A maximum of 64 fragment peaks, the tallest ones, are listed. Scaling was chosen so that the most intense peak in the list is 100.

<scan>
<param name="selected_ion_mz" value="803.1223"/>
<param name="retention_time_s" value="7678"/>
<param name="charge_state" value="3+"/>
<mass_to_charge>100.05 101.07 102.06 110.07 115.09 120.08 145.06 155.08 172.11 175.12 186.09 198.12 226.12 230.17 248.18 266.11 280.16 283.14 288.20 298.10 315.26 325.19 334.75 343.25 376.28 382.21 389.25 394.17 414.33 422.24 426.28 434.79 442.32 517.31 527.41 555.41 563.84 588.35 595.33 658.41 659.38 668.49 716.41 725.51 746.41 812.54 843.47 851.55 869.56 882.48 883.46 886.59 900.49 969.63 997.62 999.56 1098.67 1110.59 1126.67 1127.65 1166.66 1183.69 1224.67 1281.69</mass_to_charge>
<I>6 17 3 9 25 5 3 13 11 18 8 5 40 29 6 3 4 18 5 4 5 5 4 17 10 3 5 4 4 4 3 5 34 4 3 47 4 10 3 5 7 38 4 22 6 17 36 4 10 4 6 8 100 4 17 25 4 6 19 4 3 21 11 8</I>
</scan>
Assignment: [+229.1629]-LVILGSGQEGPQVGPSAAQTLR
ID confidence: 0.99
Runners-up: none
Elemental formula: C102[13C]4H180N29[15N]O33
Intensity explained: 84%
Protein: A disintegrin and metalloproteinase with thrombospondin motifs 4 (Adamts4, Q8BNJ2)
Residues: 265-286
Organism: Mus musculus
Observed mass: 2406.345 Da
Order not shown by the fragments: P11-Q12
Peak annotations: 101.07 = Q immonium, 102.06 = E immonium, 145.06 = internal GS, 155.08 = internal GP, 175.12 = y(1), 186.09 = internal GQ, 198.12 = internal PQ-CO, 226.12 = internal PQ, 230.17 = tag ion, 283.14 = internal GPQ, 288.20 = y(2), 315.26 = a(1), 325.19 = internal PQV, 343.25 = b(1), 382.21 = internal GPQV, 389.25 = y(3), 414.33 = a(2), 422.24 = y(8)++, 442.32 = b(2), 517.31 = y(4), 527.41 = a(3), 555.41 = b(3), 588.35 = y(5), 659.38 = y(6), 668.49 = b(4), 725.51 = b(5), 746.41 = y(7), 812.54 = b(6), 843.47 = y(8), 851.55 = b(7)-H2O, 869.56 = b(7), 882.48 = y(9)-H2O, 883.46 = y(9)-NH3, 900.49 = y(9), 969.63 = a(8), 997.62 = b(8), 999.56 = y(10), 1098.67 = a(9), 1110.59 = y(11)-NH3, 1126.67 = b(9), 1166.66 = b(10)-NH3, 1183.69 = b(10), 1224.67 = y(12), 1281.69 = y(13)

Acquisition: The specimen is from Mus musculus. Recorded for this sample: material: primary lung fibroblasts; tmt channels: control, hypoosmotic, hyperosmotic, low temperature, high temperature (duplicates) mixed in one run. The proteins were cleaved with trypsin. Data were collected with HCD fragmentation on Q Exactive.